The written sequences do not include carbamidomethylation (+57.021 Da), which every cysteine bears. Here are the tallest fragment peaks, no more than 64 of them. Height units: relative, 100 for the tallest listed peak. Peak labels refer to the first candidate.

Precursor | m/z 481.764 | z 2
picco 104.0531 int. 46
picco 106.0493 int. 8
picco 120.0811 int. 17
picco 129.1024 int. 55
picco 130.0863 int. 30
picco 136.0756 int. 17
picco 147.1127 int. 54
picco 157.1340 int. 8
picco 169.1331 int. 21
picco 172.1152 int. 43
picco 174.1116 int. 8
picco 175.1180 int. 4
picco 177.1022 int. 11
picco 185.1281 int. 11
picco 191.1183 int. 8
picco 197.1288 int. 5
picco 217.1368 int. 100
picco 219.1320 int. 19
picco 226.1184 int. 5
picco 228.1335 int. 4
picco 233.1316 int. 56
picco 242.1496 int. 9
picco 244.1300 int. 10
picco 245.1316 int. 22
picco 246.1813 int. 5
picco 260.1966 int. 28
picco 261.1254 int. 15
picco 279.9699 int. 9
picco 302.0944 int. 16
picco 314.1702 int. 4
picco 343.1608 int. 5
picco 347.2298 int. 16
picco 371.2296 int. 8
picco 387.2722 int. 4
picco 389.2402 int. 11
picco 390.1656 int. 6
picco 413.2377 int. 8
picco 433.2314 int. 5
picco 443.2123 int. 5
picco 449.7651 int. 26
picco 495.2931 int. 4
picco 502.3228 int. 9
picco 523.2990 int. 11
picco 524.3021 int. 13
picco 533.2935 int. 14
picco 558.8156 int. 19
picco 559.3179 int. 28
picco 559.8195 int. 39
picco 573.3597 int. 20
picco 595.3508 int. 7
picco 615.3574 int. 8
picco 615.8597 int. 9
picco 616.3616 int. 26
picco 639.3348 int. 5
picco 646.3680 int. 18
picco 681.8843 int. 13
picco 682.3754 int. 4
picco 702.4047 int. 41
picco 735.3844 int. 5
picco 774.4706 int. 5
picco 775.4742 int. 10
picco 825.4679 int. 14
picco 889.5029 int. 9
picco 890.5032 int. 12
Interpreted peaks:
imm. M 104.05
y1-H2O+ 129.10
y1-NH3+ 130.09
y1+ 147.11
b2-CH4SO+ 197.13
a2+ 233.13
y2+ 260.20
b2+ 261.13
internal-IEA 314.17
y3-H2O+ 371.23
y3+ 389.24
b3+ 390.17
internal-EAIE 443.21
parent-CH4SO++ 449.77
y4+ 502.32
y5+ 573.36
b6-CH4SO+ 639.33
y6+ 702.40
Best hit: M[Oxidation]IEAIELK, 99%
Elemental formula: C42H75N9O14S; Monoisotopic mass: 961.5154 Da; Share of listed intensity explained: 39%; Cleavages seen: 6 of 7; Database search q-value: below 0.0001; Protein: Elongation factor P (efp, A0A3S6QRH5); Location: 1-8; Precursor neutral mass: 961.513 Da; Order not fixed by the main ion series: M1-I2

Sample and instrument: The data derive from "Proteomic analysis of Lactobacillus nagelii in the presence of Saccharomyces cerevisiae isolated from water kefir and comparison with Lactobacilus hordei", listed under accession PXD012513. Sample conditions: organism: Liquorilactobacillus hordei; strain: TMW 1.1822; material: whole culture cells; treatment: none (single culture); time: 10 hour; medium: water kefir medium. Digest: trypsin. Tandem mass spectra were obtained on Q Exactive HF by means of HCD fragmentation.